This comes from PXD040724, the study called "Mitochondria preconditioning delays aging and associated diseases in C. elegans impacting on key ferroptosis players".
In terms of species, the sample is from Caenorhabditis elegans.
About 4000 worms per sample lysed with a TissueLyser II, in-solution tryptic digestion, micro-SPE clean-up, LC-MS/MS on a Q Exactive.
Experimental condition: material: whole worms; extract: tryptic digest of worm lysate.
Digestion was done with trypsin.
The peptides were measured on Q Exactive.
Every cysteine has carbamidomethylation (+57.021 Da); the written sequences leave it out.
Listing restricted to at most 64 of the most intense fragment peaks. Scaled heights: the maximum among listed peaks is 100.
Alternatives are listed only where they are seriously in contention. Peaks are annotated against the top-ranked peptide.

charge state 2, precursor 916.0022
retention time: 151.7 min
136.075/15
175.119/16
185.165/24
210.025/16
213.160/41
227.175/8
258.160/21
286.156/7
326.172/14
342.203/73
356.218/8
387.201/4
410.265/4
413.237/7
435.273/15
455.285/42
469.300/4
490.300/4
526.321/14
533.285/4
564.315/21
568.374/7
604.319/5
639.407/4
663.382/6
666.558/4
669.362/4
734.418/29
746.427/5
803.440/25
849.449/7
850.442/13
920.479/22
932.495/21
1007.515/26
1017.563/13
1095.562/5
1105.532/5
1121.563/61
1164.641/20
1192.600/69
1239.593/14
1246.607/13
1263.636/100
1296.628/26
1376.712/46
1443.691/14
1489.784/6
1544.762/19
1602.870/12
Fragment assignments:
y1 +R	175.119
y3 +FL	435.273
y4 +E	564.315
y5 +V	663.382
y6 +A	734.418
y7 +D	849.449
y8 +A	920.479
y9 +S	1007.515
y10 +N	1121.563
y11 +A	1192.600
y12 +A	1263.636
y13 +L	1376.712
y14 +I	1489.784
b2 +LV	213.160
b3 +E	342.203
b4 +I	455.285
b5 +L	568.374
b6 +A	639.407
y12-NH3	1246.607
y16-H2O 2+	850.442
a2	185.165
int(IL)	227.175
int(EIL)	356.218
First choice: LVEILAANSADAVEFLR (firm)
Modified residues: none; Elemental formula: C82H135N21O26; Bonds covered: 14 of 16; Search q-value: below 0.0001; From protein: fumarate reductase (NADH) (CELE_F48E8.3, Q09567); Location: 90-106; Species: Caenorhabditis elegans; Neutral mass: 1829.990 Da; Order not fixed by the main ion series: L1-V2, F15-L16